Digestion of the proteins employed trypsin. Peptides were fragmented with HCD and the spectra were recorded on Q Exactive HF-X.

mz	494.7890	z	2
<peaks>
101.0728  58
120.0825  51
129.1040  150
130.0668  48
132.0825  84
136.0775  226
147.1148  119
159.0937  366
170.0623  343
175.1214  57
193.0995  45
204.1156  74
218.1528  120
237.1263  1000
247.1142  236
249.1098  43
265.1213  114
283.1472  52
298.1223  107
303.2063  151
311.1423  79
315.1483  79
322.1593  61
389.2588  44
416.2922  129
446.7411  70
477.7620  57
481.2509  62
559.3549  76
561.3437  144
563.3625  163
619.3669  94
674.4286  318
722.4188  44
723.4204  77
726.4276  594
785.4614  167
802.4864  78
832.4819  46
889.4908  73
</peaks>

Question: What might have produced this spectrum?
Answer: WQLTATLR - 98%

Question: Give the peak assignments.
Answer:
* 175.1214 = y1
* 389.2588 = y3
* 561.3437 = y5
* 674.4286 = y6
* 802.4864 = y7
* 315.1483 = b2
* 785.4614 = y7-NH3
* 298.1223 = b2-NH3
* 101.0728 = Imm-Q
* 159.0937 = Imm-W
Probable second peptide in the scan: TYYFIGVK [z=2] - y1 147.1148, b2 265.1213, y3 303.2063, y4 416.2922, y5 563.3625, y6 726.4276, y7 889.4908